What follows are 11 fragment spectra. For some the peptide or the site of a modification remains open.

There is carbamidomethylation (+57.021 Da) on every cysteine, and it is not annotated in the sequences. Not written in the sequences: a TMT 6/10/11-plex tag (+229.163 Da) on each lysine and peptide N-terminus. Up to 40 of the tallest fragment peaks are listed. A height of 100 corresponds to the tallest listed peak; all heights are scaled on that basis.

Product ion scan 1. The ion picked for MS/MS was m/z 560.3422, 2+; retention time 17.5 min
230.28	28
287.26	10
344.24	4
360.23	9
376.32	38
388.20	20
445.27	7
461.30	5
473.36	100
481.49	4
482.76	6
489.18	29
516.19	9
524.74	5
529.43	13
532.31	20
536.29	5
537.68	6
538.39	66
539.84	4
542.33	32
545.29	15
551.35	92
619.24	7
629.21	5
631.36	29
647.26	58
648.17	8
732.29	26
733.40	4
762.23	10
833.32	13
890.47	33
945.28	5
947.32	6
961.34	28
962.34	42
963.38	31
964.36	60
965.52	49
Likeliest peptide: GTTASPK
Confidence: moderate, 70%
Precursor neutral mass: 1118.670 Da
Peak annotations: 287.26 = b1, 360.23 = a2, 376.32 = y1, 388.20 = b2, 461.30 = a3, 473.36 = y2, 489.18 = b3, 532.31 = a4, 542.33 = b4-H2O or y3-H2O, 551.35 = precursor-H2O 2+, 619.24 = a5, 629.21 = b5-H2O, 631.36 = y4, 647.26 = b5, 648.17 = b5 isotope, 732.29 = y5, 733.40 = y5 isotope, 833.32 = y6

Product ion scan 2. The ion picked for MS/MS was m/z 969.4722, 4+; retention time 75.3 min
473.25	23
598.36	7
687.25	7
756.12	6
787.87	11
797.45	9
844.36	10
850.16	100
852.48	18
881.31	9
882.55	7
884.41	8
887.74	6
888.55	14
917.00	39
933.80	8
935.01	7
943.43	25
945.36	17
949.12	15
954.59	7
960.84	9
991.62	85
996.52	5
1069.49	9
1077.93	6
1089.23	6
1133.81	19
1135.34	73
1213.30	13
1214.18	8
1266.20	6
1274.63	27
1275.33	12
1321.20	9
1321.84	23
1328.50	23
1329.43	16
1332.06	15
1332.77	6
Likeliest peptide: unassigned
Precursor neutral mass: 3873.860 Da

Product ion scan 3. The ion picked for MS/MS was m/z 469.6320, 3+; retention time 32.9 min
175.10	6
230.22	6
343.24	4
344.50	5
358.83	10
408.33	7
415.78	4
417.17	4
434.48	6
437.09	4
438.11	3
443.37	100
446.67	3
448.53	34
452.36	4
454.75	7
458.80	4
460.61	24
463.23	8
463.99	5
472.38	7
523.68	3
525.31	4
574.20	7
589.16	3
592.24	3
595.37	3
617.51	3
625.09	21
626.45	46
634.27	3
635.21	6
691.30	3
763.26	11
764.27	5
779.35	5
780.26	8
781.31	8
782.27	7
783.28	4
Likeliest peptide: no peptide assigned
Precursor neutral mass: 1405.874 Da

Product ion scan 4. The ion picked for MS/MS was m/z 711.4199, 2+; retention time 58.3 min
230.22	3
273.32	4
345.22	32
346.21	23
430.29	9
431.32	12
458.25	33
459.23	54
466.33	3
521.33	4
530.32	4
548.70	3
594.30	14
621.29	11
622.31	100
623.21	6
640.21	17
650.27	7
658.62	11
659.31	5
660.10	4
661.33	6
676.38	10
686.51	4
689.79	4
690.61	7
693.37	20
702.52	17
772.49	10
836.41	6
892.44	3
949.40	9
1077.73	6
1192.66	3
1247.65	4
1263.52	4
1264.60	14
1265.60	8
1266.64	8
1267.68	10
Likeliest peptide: none found
Precursor neutral mass: 1420.825 Da

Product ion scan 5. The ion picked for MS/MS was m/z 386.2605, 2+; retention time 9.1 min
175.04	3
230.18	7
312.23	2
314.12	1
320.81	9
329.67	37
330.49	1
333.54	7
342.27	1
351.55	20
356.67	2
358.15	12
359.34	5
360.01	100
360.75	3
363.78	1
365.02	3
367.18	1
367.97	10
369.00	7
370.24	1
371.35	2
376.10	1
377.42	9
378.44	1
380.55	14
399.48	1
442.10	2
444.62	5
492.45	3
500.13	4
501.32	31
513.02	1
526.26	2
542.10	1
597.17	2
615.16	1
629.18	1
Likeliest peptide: unknown
Precursor neutral mass: 770.506 Da

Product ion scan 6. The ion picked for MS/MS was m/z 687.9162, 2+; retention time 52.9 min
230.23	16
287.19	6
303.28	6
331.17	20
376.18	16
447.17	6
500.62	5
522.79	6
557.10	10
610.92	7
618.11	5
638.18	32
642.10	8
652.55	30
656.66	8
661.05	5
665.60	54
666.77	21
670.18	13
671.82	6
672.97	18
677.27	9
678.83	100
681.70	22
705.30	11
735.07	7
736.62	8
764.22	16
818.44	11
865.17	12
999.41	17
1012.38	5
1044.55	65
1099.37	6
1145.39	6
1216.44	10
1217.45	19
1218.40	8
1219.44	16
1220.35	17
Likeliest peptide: TPELSLEK
Confidence: moderate, 75%
Precursor neutral mass: 1373.818 Da
Peak annotations: 303.28 = a1, 331.17 = b1, 376.18 = y1, 522.79 = y7 2+, 557.10 = b3, 670.18 = b4, 678.83 = precursor-H2O 2+, 705.30 = y4, 818.44 = y5, 999.41 = b7, 1044.55 = y7

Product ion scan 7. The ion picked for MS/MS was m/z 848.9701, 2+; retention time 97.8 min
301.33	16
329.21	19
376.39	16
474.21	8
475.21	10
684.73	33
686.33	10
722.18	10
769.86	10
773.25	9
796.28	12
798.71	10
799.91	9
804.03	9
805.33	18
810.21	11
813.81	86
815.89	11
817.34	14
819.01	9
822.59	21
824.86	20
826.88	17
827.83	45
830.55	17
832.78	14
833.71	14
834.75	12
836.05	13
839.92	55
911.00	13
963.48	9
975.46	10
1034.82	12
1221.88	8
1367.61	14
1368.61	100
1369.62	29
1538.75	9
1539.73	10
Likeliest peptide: unidentified
Precursor neutral mass: 1695.926 Da

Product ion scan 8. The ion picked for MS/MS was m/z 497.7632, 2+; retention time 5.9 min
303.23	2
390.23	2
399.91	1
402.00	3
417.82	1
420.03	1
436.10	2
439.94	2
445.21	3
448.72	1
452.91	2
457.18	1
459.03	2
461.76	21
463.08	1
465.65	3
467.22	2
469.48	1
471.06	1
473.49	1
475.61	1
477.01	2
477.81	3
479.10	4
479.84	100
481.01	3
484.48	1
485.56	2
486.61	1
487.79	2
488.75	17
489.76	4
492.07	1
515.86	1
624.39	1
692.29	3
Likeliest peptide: none found
Precursor neutral mass: 993.512 Da

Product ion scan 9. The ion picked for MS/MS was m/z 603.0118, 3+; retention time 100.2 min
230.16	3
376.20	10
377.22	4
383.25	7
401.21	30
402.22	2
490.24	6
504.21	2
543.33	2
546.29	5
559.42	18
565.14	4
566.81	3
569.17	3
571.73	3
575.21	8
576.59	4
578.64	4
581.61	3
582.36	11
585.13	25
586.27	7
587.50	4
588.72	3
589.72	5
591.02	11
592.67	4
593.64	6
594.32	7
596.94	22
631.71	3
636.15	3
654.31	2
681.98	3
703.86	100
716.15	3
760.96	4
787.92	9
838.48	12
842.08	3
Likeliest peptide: no peptide assigned
Precursor neutral mass: 1806.014 Da

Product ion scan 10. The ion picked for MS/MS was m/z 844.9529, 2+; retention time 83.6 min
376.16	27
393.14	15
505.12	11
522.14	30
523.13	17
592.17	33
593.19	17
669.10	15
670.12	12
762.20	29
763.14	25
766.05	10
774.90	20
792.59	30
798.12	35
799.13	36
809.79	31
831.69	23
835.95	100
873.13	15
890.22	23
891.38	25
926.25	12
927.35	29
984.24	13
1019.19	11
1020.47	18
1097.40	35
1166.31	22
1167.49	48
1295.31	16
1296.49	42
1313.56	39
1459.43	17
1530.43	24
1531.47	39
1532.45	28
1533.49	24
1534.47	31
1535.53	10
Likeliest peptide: none found
Precursor neutral mass: 1687.891 Da

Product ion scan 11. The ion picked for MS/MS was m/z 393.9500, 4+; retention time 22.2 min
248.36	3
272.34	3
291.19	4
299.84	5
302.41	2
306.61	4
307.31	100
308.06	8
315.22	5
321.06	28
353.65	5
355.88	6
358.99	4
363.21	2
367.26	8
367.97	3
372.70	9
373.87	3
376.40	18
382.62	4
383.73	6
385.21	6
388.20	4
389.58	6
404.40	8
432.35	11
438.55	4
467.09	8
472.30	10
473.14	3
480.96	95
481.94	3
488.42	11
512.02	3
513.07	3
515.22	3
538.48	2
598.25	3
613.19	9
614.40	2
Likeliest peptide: no confident match
Precursor neutral mass: 1571.771 Da

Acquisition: Taxon: Mus musculus. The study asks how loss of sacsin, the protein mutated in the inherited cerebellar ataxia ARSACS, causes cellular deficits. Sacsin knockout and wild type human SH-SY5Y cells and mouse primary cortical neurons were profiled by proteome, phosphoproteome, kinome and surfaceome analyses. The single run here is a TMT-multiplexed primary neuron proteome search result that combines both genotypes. Digested with trypsin. Fragmentation method: CID. Low-resolution MS/MS; allow 0.5 m/z on fragment masses.